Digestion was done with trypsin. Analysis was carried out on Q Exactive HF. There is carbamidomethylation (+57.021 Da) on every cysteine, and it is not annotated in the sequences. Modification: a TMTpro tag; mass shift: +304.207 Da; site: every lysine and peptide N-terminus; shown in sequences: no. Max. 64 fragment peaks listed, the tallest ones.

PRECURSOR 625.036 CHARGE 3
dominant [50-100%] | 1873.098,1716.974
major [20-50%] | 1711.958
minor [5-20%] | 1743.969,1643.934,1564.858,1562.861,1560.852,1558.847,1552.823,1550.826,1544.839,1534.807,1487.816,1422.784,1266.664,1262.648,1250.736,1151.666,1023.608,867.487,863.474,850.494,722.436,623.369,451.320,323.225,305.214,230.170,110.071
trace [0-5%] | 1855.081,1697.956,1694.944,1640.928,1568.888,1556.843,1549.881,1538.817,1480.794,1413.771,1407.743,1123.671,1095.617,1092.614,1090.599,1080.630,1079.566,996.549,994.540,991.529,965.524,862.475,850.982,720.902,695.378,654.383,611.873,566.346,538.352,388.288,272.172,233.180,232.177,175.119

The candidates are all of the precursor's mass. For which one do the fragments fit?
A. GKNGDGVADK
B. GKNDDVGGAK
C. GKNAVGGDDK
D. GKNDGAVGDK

Choice D (GKNDGAVGDK).

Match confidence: 99%
Annotation:
cleaved tag 305.214
y1 451.320
y2 566.346
y3 623.369
b8^2+ 654.383
y4 722.436
y6 850.494
y7 965.524
b4 1023.608
y8 1079.566
b5 1080.630
a6 1123.671
b6 1151.666
b7 1250.736
b9 1422.784
precursor 1873.098